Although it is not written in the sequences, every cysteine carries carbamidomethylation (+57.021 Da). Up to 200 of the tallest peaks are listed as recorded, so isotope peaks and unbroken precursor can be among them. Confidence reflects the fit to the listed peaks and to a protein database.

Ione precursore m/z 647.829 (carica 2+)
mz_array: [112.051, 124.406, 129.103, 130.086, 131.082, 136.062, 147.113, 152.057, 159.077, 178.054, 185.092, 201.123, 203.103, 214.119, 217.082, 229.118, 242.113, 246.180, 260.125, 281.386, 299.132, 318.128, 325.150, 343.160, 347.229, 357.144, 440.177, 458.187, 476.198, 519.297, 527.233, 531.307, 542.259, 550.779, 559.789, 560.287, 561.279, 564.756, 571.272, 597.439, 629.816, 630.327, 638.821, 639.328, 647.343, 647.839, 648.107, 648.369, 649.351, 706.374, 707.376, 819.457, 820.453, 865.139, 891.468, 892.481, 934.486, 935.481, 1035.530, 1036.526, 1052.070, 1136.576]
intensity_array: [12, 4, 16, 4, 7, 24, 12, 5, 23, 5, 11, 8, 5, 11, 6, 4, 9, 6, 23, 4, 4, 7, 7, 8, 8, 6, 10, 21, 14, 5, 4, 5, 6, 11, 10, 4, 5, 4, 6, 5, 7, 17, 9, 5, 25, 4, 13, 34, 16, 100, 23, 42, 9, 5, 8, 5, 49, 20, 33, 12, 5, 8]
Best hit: TGTTDIGSNTTVK (prob. 99%)
Mods: none
Chemical formula: C52H91N15O23
Intensity explained: 64%
Backbone bonds with an ion: 8 of 12
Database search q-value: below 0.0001
Fragment ions: y7+ 706.374; y9+ 934.486; y8+ 819.457; y10+ 1035.530; y7+ M+1 707.376; b3+ 260.125; b2+ 159.077; b5-H2O+ 458.187; y9+ M+1 935.481; y1-H2O+ 129.103; b5+ 476.198; y10+ M+1 1036.526; y1+ 147.113; TT-H2O internal 185.092; y11-H2O++ 559.789; precursor-H2O++ 638.821; b3-H2O+ 242.113; b4-H2O+ 343.160; y3+ 347.229; y11+ 1136.576; TV internal 201.123; TTD internal 318.128; a2+ 131.082; b6-H2O+ 571.272; y2+ 246.180; TD internal 217.082; precursor-H2O++ M+1 639.328; TT internal 203.103; y1-NH3+ 130.086; DI internal 229.118; y11-H2O++ M+1 560.287

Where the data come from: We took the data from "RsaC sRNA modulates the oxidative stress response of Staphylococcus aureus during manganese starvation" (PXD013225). Species of origin: Staphylococcus aureus. Sample conditions: material: cytoplasmic proteins; method: label-free nanoLC-MS/MS. Digestion protease: trypsin.